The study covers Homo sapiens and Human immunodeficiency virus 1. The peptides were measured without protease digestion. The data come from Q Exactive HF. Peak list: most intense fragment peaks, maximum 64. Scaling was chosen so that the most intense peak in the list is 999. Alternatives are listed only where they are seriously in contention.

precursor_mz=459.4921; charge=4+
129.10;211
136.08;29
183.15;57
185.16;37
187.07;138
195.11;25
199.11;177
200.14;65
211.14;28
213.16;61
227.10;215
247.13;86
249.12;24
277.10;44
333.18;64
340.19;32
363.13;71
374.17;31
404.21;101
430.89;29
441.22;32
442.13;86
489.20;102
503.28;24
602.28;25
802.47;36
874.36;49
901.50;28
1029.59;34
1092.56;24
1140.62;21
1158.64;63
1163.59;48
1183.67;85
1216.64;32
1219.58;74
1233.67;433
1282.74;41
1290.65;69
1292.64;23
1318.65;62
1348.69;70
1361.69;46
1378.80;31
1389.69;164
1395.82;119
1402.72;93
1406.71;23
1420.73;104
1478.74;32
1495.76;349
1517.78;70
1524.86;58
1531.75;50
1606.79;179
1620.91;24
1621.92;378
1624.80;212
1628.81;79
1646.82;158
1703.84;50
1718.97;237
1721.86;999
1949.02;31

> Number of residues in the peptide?
Number of residues: 16.

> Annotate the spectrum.
183.15 a2, 187.07 y2-H2O, 199.11 int PE-CO, 200.14 int AK, 211.14 b2, 227.10 int PE, 333.18 y3, 340.19 b3, 374.17 int PEF, 404.21 y4, 489.20 int PEFD, 503.28 y5, 602.28 b5, 1158.64 y10-H2O, 1216.64 y11-NH3, 1233.67 y11, 1348.69 y12, 1478.74 y13-NH3, 1495.76 y13, 1606.79 y14-H2O, 1624.80 y14, 1703.84 y15-H2O, 1721.86 y15

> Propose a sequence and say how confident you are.
LPEFDGKRFQNVAKEG
Reliability: very high